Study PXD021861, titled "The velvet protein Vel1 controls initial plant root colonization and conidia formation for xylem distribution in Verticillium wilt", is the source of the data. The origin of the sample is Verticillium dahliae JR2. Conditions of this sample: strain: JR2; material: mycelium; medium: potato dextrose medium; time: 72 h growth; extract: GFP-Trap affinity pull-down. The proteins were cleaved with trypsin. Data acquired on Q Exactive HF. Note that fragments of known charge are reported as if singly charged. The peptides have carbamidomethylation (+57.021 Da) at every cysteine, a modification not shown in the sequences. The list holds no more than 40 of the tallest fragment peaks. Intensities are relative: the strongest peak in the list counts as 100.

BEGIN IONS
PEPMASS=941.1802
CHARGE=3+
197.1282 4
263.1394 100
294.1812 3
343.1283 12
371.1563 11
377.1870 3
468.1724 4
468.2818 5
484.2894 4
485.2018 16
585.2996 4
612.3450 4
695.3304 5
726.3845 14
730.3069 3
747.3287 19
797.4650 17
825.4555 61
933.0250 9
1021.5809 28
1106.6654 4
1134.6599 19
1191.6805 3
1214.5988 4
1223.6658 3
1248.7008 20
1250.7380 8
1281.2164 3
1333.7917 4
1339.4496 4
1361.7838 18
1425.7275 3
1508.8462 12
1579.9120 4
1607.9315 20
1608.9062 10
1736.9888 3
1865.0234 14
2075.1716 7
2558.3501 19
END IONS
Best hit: RDVLQNVPVIGGLFVKEPLPASDNPF
ID confidence: 99%
Modified residues: none; Monoisotopic mass: 2820.5174 Da; Intensity explained: 77%; Backbone bonds with an ion: 15 of 25; Species: Verticillium dahliae; Neutral mass: 2820.519 Da; Order not shown by the fragments: R1-L4, P8-V9, K16-E17, P18-L19, P20-D23, P25-F26
Annotated peaks: 197.1282 (internal VP), 263.1394 (y_2), 371.1563 (internal PASD), 377.1870 (y_3), 468.2818 (internal KEPL), 484.2894 (b_4), 612.3450 (b_5), 726.3845 (b_6), 730.3069 (y_7-NH3), 747.3287 (y_7), 797.4650 (a_7), 825.4555 (b_7), 933.0250 (b_17²⁺), 1021.5809 (b_9), 1106.6654 (a_10), 1134.6599 (b_10), 1191.6805 (b_11), 1214.5988 (y_11), 1248.7008 (b_12), 1333.7917 (a_13), 1361.7838 (b_13), 1508.8462 (b_14), 1607.9315 (b_15), 2075.1716 (b_19)